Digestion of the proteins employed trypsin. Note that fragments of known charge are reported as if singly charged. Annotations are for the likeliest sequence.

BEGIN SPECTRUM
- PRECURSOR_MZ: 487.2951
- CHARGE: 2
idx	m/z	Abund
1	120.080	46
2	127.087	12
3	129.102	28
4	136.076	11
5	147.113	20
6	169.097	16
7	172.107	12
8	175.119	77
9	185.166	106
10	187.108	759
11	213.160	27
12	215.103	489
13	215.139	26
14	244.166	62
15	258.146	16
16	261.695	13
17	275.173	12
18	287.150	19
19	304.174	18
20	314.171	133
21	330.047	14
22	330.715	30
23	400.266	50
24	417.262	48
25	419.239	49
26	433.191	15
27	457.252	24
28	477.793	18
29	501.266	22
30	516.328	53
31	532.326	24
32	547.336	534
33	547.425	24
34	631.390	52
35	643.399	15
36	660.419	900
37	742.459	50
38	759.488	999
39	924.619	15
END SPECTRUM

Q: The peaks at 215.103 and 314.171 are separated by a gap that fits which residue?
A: They sit 99.068 apart, and that matches valine (V) (residue mass 99.068).

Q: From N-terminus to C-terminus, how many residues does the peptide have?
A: Residue count: 8.

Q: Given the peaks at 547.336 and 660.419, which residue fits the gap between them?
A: The spacing of 113.083 matches leucine or isoleucine (L/I), whose residue mass is 113.084.

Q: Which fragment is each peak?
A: 147.113 -> y1 +K; 244.166 -> y2 +P; 400.266 -> y3 +R; 547.336 -> y4 +F; 660.419 -> y5 +L; 330.715 -> y5^2; 759.488 -> y6 +V; 215.103 -> b2 +DV; 314.171 -> b3 +V; 129.102 -> y1-H2O; 643.399 -> y5-NH3; 742.459 -> y6-NH3; 187.108 -> a2; 185.166 -> int VL-CO; 213.160 -> int VL; 417.262 -> int LFR; 516.328 -> int VLFR; 120.080 -> F immonium

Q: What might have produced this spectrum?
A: DVVLFRPK
Match probability: 99%

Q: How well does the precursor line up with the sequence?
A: m/z calculated: 487.2951. Resulting error: 0.0 ppm.